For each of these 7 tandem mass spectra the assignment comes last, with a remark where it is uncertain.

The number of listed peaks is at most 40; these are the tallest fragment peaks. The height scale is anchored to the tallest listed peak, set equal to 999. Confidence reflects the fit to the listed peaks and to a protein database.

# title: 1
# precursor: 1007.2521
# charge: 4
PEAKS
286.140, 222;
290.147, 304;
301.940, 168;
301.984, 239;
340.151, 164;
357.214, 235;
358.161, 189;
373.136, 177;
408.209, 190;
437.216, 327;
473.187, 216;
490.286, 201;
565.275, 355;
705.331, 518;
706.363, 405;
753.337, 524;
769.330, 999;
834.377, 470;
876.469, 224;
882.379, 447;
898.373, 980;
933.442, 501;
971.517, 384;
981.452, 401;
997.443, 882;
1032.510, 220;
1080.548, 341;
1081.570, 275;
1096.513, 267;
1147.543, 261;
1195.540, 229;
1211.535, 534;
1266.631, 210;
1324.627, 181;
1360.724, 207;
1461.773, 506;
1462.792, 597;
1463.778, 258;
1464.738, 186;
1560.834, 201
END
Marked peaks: 290.15 is y(2) +DR, 437.22 is y(3) +F, 565.28 is y(4) +Q, 769.33 is y(6) +GM[Oxidation], 898.37 is y(7) +E, 997.44 is y(8) +V, 1096.51 is y(9) +V, 1211.54 is y(10) +D, 1324.63 is y(11) +L, 971.52 is b(9), 705.33 is y(6)-CH4SO, 834.38 is y(7)-CH4SO, 933.44 is y(8)-CH4SO, 1032.51 is y(9)-CH4SO, 1147.54 is y(10)-CH4SO, 286.14 is int. EGV, 340.15 is int. DEL-H2O, 358.16 is int. DEL, 373.14 is int. QDE, 473.19 is int. DELD
Call: LIAEAMDKVGKEGVITVEDGTGLQDELDVVEGM[Oxidation]QFDR via the M+3 peak
Est. probability: 0.85
Other candidates: none of these [0.15]
PTMs: oxidation on M33 | Theoretical neutral mass: 4021.9500 Da | Matched intensity: 57% | Cleavages seen: 10 of 36 | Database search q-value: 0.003 | Order taken from the database: L1-V9, G10-E26, G32-M33, D36-R37

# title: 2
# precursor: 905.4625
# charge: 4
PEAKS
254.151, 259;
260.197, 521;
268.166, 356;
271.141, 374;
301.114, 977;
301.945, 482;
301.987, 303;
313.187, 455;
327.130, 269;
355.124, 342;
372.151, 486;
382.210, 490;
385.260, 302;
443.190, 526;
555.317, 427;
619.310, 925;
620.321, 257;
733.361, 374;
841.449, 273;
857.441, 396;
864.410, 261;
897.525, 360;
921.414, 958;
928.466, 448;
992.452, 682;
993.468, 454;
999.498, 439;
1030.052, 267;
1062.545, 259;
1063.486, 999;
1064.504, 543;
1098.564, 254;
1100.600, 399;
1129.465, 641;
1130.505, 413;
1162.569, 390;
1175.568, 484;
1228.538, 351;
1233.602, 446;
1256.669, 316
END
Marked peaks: 260.20 is y(2) +LK, 619.31 is y(5) +PM[Oxidation]D, 733.36 is y(6) +N, 864.41 is y(7) +M, 921.41 is y(8) +G, 992.45 is y(9) +A, 1063.49 is y(10) +A, 1162.57 is y(11) +V, 1233.60 is y(12) +A, 1030.05 is y(20)(2+), 301.11 is b(3) +AND, 372.15 is b(4) +A, 443.19 is b(5) +A, 555.32 is y(5)-CH4SO, 999.50 is y(10)-CH4SO, 1098.56 is y(11)-CH4SO, 355.12 is b(4)-NH3, 1129.47 is b(13)-H2O, 1228.54 is b(14)-H2O, 271.14 is int. AQA, 313.19 is int. LAQ
Call: ANDAAGDGTTTATVLAQAIITEGLKAVAAGMNPM[Oxidation]DLK via the M+2 peak
Est. probability: 0.85
Other candidates: none of these [0.15]
PTMs: oxidation on M34 | Theoretical neutral mass: 3615.8124 Da | Matched intensity: 61% | Cleavages seen: 13 of 36 | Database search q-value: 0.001 | Order taken from the database: A1-D3, G6-Q17, A18-K25, P33-D35, L36-K37

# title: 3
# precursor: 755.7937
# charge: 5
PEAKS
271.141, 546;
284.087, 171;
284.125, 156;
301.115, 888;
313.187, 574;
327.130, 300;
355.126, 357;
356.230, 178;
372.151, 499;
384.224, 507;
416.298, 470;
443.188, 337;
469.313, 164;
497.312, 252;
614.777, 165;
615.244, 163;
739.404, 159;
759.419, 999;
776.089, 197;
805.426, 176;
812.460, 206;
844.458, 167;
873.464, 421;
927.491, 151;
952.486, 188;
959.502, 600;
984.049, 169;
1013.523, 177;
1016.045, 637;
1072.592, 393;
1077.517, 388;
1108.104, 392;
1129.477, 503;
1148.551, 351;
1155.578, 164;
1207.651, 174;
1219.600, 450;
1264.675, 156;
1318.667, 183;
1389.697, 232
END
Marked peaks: 416.30 is y(3) +LKR, 759.42 is y(6) +PMD, 873.46 is y(7) +N, 1077.52 is y(9) +GM[Oxidation], 1148.55 is y(10) +A, 1219.60 is y(11) +A, 1318.67 is y(12) +V, 1389.70 is y(13) +A, 844.46 is y(16)(2+) +GLK, 959.50 is y(18)(2+) +TE, 1016.05 is y(19)(2+) +I, 1072.59 is y(20)(2+) +I, 1108.10 is y(21)(2+) +A, 1207.65 is y(23)(2+) +AQ, 805.43 is y(23)(3+), 301.12 is b(3) +AND, 372.15 is b(4) +A, 443.19 is b(5) +A, 615.24 is b(7) +GD, 1013.52 is y(9)-CH4SO, 812.46 is y(16)-CH4SO(2+), 984.05 is y(19)-CH4SO(2+), 284.09 is b(3)-NH3, 355.13 is b(4)-NH3, 1129.48 is b(13)-H2O, 271.14 is int. AQA, 313.19 is int. LAQ, 384.22 is int. LAQA
Call: ANDAAGDGTTTATVLAQAIITEGLKAVAAGM[Oxidation]NPMDLKR via the M+2 peak
Est. probability: 0.90
Other candidates: none close
PTMs: oxidation on M31 | Theoretical neutral mass: 3771.9135 Da | Matched intensity: 83% | Cleavages seen: 18 of 37 | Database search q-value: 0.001 | Order taken from the database: A1-D3, G6-D7, G8-L15, A16-Q17, T21-E22, G23-K25, G30-M31, P33-D35, L36-R38

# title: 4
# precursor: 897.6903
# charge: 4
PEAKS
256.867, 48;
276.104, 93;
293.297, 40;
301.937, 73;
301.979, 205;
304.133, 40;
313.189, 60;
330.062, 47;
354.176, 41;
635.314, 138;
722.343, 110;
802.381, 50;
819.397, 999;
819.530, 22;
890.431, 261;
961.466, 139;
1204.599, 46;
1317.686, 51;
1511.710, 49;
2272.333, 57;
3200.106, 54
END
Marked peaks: 635.31 is y(7), 722.34 is y(8) +S, 819.40 is y(9) +P, 890.43 is y(10) +A, 961.47 is y(11) +A, 1511.71 is b(14), 802.38 is y(9)-NH3, 304.13 is int. VGM[Oxidation]
Call: EIIDSRGNPTVEAEVHLEGGFVGM[Oxidation]AAAPSGASTGSR via the M+2 peak
Est. probability: 0.55
Other candidates: none of these [0.45]

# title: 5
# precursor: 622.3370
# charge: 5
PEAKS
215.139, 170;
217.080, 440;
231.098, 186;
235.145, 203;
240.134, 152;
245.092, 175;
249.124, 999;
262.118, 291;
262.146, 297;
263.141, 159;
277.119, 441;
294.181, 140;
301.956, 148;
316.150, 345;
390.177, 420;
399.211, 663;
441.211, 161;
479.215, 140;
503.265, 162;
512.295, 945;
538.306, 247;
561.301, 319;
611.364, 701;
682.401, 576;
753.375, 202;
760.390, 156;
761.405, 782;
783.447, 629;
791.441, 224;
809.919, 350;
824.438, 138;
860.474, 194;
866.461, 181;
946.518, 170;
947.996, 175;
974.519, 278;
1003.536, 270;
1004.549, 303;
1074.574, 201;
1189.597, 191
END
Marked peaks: 399.21 is y(3) +SHR, 512.30 is y(4) +I, 611.36 is y(5) +V, 682.40 is y(6) +A, 783.45 is y(7) +T, 946.52 is y(8) +Y, 1003.54 is y(9) +G, 1074.57 is y(10) +A, 1189.60 is y(11) +D, 824.44 is y(15)(2+), 262.12 is b(2) +FN, 390.18 is b(3) +Q, 503.27 is b(4) +I, 245.09 is b(2)-NH3, 215.14 is int. LT, 231.10 is int. TE
Call: FNQIGSLTETLAAIKMAKDAGYTAVISHR via the M+1 peak
Est. probability: 0.99
Other candidates: none close
PTMs: none | Theoretical neutral mass: 3105.6281 Da | Matched intensity: 46% | Cleavages seen: 13 of 28 | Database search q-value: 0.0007 | Order taken from the database: F1-N2, G5-I14, K15-K18, S27-R29

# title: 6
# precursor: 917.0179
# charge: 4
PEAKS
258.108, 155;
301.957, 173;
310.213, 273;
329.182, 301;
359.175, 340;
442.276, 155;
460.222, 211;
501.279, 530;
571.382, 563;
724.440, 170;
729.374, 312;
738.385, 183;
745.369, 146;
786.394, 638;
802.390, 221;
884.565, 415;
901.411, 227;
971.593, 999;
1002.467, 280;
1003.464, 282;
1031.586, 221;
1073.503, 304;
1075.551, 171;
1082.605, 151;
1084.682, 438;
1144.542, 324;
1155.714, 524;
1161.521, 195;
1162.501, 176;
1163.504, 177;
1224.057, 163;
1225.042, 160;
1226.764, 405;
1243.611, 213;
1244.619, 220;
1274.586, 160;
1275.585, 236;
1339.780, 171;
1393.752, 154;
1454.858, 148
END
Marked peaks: 571.38 is y(5), 884.57 is y(8) +GQK, 971.59 is y(9) +S, 1084.68 is y(10) +I, 1155.71 is y(11) +A, 1226.76 is y(12) +A, 1454.86 is y(14) +DL, 1339.78 is y(26)(2+), 310.21 is b(3)-H2O, 258.11 is int. GEA, 329.18 is int. TLN, 359.18 is int. LNM, 460.22 is int. TLNM
Call: ITLNMGVGEAIADKKLLDNAAADLAAISGQKPLITK via the M+1 peak
Est. probability: 0.60
Other candidates: none of these [0.40]

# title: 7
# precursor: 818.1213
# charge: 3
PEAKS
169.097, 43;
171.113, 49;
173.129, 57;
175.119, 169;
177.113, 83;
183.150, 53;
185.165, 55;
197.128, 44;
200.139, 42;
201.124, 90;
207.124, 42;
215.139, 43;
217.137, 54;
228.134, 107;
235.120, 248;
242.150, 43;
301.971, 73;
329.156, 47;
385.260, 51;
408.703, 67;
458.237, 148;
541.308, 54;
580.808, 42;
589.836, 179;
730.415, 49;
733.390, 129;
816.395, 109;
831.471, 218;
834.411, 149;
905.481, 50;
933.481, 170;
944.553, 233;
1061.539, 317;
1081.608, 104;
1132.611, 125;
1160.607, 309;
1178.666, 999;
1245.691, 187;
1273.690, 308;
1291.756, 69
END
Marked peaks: 175.12 is y(1) +R, 730.42 is y(6), 831.47 is y(7) +T, 944.55 is y(8) +I, 1081.61 is y(9) +H, 541.31 is y(9)(2+), 1178.67 is y(10) +P, 589.84 is y(10)(2+), 1291.76 is y(11) +I, 329.16 is b(3) +RGD, 834.41 is b(8), 933.48 is b(9) +V, 1061.54 is b(10) +Q, 1160.61 is b(11) +V, 580.81 is b(11)(2+), 1273.69 is b(12) +I, 816.40 is b(8)-H2O, 408.70 is b(8)-H2O(2+), 458.24 is b(9)-H2O(2+), 905.48 is a(9), 1132.61 is a(11), 1245.69 is a(12), 171.11 is int. LG, 173.13 is int. TV-CO, 197.13 is int. IT-H2O, 200.14 is int. VQ-CO, 201.12 is int. TV, 207.12 is int. PH-CO, 215.14 is int. IT, 228.13 is int. VQ, 235.12 is int. PH, 242.15 is int. LGA
Call: RGDYLGATVQVIPHITNAIKER via the M+1 peak
Est. probability: 0.99
Other candidates: none close
PTMs: none | Theoretical neutral mass: 2450.3394 Da | Matched intensity: 90% | Cleavages seen: 11 of 21 | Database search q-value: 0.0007 | Order taken from the database: R1-D3, Y4-T8, N17-E21

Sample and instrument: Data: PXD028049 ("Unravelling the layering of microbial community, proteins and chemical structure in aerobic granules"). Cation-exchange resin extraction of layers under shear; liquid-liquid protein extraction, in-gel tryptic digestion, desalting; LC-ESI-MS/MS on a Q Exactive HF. Sample conditions: organism: microbial community (aerobic granular sludge); extract: cation exchange resin layer extraction, protein. The peptides result from digestion with trypsin. Measured on Q Exactive HF.